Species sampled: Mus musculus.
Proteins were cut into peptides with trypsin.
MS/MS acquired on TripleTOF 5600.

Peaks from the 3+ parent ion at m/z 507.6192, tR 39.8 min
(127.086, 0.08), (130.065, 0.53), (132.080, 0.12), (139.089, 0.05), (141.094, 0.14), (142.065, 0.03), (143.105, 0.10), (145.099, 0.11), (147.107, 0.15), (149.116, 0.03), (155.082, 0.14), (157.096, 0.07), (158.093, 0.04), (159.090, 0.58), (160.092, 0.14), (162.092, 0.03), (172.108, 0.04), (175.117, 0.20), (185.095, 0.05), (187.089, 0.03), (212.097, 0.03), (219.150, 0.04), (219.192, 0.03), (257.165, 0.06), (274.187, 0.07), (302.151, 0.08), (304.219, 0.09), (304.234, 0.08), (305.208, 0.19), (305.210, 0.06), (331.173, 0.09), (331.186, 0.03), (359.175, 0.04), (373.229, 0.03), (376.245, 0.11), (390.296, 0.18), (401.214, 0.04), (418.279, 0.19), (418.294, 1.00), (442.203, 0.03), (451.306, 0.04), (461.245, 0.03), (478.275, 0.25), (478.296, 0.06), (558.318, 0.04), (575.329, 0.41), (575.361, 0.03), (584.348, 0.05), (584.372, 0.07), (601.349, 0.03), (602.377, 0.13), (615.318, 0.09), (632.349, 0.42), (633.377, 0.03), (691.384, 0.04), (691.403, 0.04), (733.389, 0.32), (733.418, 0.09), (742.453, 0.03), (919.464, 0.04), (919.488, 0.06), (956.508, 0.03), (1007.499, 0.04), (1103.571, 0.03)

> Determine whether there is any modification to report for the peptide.
Yes, the peptide is modified: an iTRAQ 8-plex tag on the N-terminus.

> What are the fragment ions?
y1 +R = 175.12; y2 +V = 274.19; y4 +GF = 478.28; y5 +P = 575.33; y6 +G = 632.35; y7 +T = 733.39; y8 +W = 919.49; y10 +PS = 1103.57; b1 +(+304.21)-I = 418.29; b3 +PS = 602.38; y1-NH3 = 158.09; y2-NH3 = 257.17; y4-NH3 = 461.25; y6-NH3 = 615.32; b3-H2O = 584.37; a1 = 390.30; int GP-CO = 127.09; int GP = 155.08; int PGF = 302.15; int PGFV = 401.21; immonium W = 159.09; tag ion = 305.21; immonium W isotope = 160.09

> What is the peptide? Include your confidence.
(+304.21)-IPSWTGPGFVR [0.99]